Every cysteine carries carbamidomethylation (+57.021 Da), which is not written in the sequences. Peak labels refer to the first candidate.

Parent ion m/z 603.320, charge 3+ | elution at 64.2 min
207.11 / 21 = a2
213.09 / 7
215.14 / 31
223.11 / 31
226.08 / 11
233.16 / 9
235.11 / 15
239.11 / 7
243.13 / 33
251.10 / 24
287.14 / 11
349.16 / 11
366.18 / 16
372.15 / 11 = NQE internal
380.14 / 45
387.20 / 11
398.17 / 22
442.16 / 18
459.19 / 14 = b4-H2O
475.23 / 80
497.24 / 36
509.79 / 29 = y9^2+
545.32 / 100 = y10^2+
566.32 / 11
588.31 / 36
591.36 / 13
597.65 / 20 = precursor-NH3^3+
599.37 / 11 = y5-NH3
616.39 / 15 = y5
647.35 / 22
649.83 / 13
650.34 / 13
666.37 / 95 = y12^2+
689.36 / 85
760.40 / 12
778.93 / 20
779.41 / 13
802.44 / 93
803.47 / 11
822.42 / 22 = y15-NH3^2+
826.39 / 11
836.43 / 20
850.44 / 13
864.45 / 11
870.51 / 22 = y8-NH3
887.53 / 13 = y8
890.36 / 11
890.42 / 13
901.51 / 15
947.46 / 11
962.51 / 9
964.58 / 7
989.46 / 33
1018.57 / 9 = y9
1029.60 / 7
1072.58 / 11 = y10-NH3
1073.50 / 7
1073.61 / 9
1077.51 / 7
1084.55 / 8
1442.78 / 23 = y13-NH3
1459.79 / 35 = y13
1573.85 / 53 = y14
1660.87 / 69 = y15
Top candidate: FSNQEIAMATVTALRR
Certainty: very high
Modified residues: none
Matched intensity: 38%
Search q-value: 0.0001
Residues the ladder does not order: E5-I6, A9-V11, T12-R16

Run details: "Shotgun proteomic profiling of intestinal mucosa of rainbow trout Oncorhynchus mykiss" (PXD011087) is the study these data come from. The biological source of the sample is Oncorhynchus mykiss. Recorded for this sample: material: posterior intestinal mucosa; treatment: mock exposure (sterile tryptic soya broth); time: 3 days post exposure; extract: FASP tryptic digest. Proteins were cut into peptides with trypsin. For these measurements the instrument was TripleTOF 5600.